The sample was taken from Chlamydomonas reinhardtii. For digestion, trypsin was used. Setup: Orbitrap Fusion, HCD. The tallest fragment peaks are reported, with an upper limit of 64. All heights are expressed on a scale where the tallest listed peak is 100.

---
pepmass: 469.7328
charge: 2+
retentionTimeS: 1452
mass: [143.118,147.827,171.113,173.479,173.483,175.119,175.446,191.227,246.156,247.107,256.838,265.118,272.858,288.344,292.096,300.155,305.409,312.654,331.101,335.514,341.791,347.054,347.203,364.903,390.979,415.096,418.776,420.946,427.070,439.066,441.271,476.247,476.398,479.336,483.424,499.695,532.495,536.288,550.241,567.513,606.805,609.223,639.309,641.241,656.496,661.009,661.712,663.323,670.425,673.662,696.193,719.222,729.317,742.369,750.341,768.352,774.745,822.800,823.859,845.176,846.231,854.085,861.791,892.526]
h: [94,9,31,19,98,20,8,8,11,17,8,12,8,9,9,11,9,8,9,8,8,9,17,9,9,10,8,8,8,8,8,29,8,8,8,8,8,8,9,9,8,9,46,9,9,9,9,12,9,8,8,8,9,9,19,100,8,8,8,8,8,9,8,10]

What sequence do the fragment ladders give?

The neutral mass calculated from the precursor m/z 469.7328 and charge 2+ is 937.451 Da.

Reading the y ions from the C-terminus, with water plus a proton (19.018) as the start:
y1 175.119: +156.101 = R
y2 246.156: +71.037 = A
y3 347.203: +101.047 = T
y4 476.247: +129.044 = E
y5 639.309: +163.062 = Y
y6 768.352: +129.043 = E
The whole peptide (MH+) lies 170.11 above the last y ion, matching possibly A + V, or G + L/I

Beginning at a proton (1.007), read the b ions from the N-terminus:
b2 171.113: +170.106 = possibly A + V, or G + L/I
b3 300.155: +129.042 = E

These singly charged ions give only part of the sequence: [gap 170.106]EYETAR.

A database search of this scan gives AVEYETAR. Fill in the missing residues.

Gap 170.106 -> AV (170.106)
Its calculated mass is 937.451 Da, and the precursor gives 937.451.

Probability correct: 0.99
Annotation: 143.12 = a2, 171.11 = b2, 175.12 = y1, 246.16 = y2, 300.16 = b3, 347.20 = y3, 476.25 = y4, 639.31 = y5, 750.34 = y6-H2O, 768.35 = y6